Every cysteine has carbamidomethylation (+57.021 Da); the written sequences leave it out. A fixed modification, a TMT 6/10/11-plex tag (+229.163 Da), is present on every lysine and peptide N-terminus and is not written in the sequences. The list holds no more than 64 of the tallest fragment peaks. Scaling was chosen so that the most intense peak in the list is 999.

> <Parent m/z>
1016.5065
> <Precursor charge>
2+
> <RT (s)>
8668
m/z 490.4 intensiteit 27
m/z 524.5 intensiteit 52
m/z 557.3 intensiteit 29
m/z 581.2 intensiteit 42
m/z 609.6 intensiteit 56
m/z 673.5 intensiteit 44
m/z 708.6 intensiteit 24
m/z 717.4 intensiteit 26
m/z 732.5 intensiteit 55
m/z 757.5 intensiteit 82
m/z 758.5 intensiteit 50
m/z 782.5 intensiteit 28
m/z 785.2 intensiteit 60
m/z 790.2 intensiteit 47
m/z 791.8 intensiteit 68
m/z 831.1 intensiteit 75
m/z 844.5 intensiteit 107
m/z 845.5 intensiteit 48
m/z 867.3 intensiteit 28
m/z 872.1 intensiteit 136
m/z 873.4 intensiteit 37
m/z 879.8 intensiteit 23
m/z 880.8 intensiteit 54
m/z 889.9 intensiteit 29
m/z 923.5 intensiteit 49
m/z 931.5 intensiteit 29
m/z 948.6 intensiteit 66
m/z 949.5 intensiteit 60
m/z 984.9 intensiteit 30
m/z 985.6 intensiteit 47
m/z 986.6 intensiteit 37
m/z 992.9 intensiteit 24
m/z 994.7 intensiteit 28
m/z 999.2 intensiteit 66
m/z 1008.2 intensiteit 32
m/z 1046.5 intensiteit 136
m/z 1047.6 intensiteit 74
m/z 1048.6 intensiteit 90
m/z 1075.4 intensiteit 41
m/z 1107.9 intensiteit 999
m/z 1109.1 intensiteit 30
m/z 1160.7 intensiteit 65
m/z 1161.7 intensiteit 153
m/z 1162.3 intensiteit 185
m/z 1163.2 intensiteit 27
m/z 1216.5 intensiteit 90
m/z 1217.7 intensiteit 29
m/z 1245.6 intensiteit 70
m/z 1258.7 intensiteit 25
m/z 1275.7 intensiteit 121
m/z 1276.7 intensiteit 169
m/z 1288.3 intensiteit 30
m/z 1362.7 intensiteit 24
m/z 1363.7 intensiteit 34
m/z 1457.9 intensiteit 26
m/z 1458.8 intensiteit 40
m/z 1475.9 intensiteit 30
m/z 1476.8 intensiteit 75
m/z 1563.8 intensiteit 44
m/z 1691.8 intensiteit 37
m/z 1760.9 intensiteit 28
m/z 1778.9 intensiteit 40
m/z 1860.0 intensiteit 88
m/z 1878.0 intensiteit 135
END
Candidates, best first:
1) ENSTASEVLDSLSQSVH	0.90
Calculated monoisotopic mass: 2030.9959 Da | Share of listed intensity explained: 20% | Backbone bonds with an ion: 7 of 16 | Source protein: Ubiquitin carboxyl-terminal hydrolase 19 (USP19, O94966) | Residues: 706-722 | Taxon: Homo sapiens | Observed mass: 2030.998 Da | Specificity: one end was not made by the enzyme | Order not shown by the fragments: E1-A5, S6-E7, S13-H17
Annotation: y5 (557.3), y7 (757.5), y9 (985.6), b5 (732.5), b7 (948.6), b8 (1047.6), b9 (1160.7), b10 (1275.7), b11 (1362.7), b12 (1475.9), b7-NH3 (931.5), b10-NH3 (1258.7), b12-H2O (1457.9), b12-NH3 (1458.8), b15-NH3 (1760.9), b16-NH3 (1860.0), y7 isotope (758.5), y9 isotope (986.6)

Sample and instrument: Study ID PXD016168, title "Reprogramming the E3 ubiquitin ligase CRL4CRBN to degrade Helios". Species: Homo sapiens. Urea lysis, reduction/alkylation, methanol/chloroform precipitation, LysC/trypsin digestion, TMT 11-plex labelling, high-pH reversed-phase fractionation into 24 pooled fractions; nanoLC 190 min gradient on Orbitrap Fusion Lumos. The sample: run type: fraction series; strain: Jurkat; material: cells; health: T-cell acute lymphoblastic leukemia cell line; time: 4 hours; tmt channels: vehicle (DMSO) x3, ALV1 1 µM, ALV2 1 µM; fraction: 17. Proteolysis: trypsin. Setup: Orbitrap Fusion Lumos, CID. Expect fragment mass errors of up to 0.5 m/z.